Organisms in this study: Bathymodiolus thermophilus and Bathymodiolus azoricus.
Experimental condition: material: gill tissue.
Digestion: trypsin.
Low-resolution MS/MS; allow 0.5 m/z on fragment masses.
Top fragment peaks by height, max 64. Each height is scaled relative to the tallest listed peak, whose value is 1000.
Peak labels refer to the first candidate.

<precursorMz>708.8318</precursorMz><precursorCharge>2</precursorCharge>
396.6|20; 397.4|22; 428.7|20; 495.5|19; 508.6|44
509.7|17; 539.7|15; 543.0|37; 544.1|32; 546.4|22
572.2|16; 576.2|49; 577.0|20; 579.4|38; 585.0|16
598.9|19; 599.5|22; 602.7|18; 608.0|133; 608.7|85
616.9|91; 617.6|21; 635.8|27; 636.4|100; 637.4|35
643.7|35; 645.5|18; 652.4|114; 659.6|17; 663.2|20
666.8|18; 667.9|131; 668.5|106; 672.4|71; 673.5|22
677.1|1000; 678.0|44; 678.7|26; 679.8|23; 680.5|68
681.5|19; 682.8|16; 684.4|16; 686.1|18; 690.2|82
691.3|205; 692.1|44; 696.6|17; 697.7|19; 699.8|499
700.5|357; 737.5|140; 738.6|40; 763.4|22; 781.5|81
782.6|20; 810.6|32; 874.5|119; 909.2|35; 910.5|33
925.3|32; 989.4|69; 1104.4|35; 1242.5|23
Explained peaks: 579.4 y5 | 636.4 y6 +G | 737.5 y7 +T | 874.5 y8 +H | 989.4 y9 +D | 616.9 y11++ +QD | 680.5 b6 | 781.5 b7 +T | 1242.5 b12 | 608.0 y11-H2O++ | 763.4 b7-H2O | 810.6 a8 | 652.4 y12++ or a6 | 699.8 prec-H2O++ | 637.4 y6 iso1 | 681.5 b6 iso1 | 738.6 y7 iso1 | 782.6 b7 iso1
Best candidate: LAQDDHTGASM[+15.9949]VR - 99%
PTMs: oxidation on M11
Calculated monoisotopic mass: 1415.6463 Da
Precursor error: +1.9 ppm
Bonds covered: 7 of 12
Residues the ladder does not order: L1-A2, Q3-D4, A9-V12